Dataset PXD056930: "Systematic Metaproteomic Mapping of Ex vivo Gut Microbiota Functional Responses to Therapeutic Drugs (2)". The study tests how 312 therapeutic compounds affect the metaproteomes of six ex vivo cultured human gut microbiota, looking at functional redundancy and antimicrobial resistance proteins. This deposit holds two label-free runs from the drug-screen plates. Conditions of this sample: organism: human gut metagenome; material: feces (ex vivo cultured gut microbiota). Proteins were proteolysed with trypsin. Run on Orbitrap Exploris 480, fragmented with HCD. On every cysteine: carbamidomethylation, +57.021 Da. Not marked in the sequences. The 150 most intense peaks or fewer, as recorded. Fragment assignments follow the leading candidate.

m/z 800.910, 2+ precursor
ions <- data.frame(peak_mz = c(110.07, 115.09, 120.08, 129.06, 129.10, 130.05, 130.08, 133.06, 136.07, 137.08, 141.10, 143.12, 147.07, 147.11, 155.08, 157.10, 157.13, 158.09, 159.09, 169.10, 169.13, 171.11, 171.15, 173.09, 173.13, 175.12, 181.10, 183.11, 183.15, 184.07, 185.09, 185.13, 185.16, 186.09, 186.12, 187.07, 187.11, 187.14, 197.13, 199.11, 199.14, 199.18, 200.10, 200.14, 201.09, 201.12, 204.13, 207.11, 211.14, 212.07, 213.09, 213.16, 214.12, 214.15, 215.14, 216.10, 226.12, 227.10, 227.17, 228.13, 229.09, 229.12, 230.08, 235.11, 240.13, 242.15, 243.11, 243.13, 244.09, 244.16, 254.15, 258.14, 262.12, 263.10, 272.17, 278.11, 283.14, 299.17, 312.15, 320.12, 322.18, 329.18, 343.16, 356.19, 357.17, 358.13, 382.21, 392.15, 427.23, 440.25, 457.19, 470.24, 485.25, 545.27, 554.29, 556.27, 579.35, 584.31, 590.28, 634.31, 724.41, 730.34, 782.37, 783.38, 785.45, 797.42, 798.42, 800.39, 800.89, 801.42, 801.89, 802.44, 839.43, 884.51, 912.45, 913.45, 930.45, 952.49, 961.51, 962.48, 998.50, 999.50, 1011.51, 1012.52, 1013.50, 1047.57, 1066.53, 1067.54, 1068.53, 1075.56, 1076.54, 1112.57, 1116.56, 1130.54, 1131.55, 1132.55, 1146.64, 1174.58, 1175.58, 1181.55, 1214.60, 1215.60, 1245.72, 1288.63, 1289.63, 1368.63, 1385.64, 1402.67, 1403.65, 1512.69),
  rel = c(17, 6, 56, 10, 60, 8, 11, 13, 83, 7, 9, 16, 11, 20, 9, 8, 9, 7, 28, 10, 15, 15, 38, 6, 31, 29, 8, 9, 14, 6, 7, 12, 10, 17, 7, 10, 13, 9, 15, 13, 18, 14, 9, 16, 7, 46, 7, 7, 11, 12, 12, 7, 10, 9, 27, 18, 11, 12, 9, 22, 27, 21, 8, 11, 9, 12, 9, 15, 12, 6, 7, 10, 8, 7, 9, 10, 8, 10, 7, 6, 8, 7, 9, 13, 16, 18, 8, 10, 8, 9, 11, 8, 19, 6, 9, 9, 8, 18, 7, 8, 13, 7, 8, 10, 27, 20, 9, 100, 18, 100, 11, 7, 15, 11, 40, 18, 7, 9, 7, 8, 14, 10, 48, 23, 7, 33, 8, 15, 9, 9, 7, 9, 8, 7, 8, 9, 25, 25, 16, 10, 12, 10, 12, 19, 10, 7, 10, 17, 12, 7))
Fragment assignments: 175.12 is y1, 322.18 is y2, 485.25 is y3, 584.31 is y4, 797.42 is y6, 912.45 is y7, 1011.51 is y8, 1174.58 is y9, 1288.63 is y10, 1402.67 is y11, 199.14 is b2, 427.23 is b4, 590.28 is b5, 1116.56 is b10, 158.09 is y1-NH3, 1385.64 is y11-NH3, 171.15 is a2, 392.15 is int(NNY), 120.08 is F immonium, 136.07 is Y immonium, 137.08 is Y immonium 13C, 1012.52 is y8 13C, 1175.58 is y9 13C, 1289.63 is y10 13C
Assignment: VVNNYVDNVVYFR [firm, 99%]
Modifications: none; Chemical formula: C74H109N19O21; Bond coverage: 10 of 12; Measured neutral mass: 1599.805 Da; Specificity: one end was not made by the enzyme